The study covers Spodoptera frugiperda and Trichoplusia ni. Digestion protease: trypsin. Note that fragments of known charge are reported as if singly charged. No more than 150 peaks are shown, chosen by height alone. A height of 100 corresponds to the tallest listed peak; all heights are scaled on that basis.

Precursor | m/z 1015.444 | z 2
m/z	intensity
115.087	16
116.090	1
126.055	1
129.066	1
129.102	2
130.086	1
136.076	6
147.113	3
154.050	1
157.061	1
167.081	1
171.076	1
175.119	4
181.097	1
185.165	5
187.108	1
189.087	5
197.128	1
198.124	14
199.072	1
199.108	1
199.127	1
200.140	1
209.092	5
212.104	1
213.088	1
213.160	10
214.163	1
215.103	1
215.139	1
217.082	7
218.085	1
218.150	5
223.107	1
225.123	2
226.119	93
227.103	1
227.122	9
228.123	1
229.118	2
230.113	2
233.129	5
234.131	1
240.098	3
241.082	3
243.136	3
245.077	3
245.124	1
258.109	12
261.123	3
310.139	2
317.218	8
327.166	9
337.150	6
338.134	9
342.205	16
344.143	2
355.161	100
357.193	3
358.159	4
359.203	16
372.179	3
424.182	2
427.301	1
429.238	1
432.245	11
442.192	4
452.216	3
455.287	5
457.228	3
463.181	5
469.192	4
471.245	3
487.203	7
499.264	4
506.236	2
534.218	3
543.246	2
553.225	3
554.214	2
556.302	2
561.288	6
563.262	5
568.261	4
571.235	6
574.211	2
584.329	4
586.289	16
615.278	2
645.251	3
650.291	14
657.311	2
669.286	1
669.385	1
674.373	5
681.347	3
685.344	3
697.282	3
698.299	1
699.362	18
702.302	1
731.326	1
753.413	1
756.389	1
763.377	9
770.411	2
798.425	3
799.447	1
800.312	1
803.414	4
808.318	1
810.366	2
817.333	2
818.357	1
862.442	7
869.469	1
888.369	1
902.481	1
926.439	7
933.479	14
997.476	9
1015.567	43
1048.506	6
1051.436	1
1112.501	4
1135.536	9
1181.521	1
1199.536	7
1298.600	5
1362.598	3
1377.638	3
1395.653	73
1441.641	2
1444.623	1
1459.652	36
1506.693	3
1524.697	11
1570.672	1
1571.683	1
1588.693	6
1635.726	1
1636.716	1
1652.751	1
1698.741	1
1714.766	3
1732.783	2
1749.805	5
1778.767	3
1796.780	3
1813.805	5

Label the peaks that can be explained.
Imm-Y (136.076) | y1 (175.119) | a2 (189.087) | b2-H2O (199.072) | b2 (217.082) | b2 isotope (218.085) | y2-NH3 (245.124) | int EPQ-H2O (337.150) | int EPQ (355.161) | y3 (359.203) | b4-H2O (424.182) | b4 (442.192) | int PQEP (452.216) | int PYSD (463.181) | y5-CH4SO (499.264) | y4 (506.236) | int PYSDA (534.218) | b5-H2O (553.225) | b5-NH3 (554.214) | y5 (563.262) | b5 (571.235) | int PQEPY (615.278) | y6 (650.291) | int PYSDAY (697.282) | y7 (763.377) | y8-CH4SO (862.442) | y8 (926.439) | y9-CH4SO (933.479) | y9 (997.476) | y10-CH4SO (1048.506) | y10 (1112.501) | y11-CH4SO (1135.536) | y11-H2O (1181.521) | y11 (1199.536) | y12-CH4SO (1298.600) | y12 (1362.598) | y13-CH4SO (1395.653) | y13-H2O (1441.641) | y13 (1459.652) | y14-CH4SO (1524.697) | y14-H2O (1570.672) | y14-H2O isotope (1571.683) | y14 (1588.693) | y15-CH4SO (1652.751) | y15-H2O (1698.741) | y16-CH4SO (1749.805) | y16-NH3 (1796.780) | y16 (1813.805)

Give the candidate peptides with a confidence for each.
SEPQEPYSDAYISGM[Oxidation]PSR, probability 99%

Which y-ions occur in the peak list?
y1, y3, y4, y5, y6, y7, y8, y9, y10, y11, y12, y13, y14 and y16.

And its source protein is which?
BCL2-associated athanogene 6 (LOC118268583, A0A9R0D3S9, Spodoptera frugiperda), residues 1184 to 1201 (other genes whose proteins hold it: 1).

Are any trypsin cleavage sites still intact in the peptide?
The peptide contains none.

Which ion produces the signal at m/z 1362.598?
What appears at m/z 1362.598 is y12, namely the last 12 residues (YSDAYISGMPSR), charge 1+.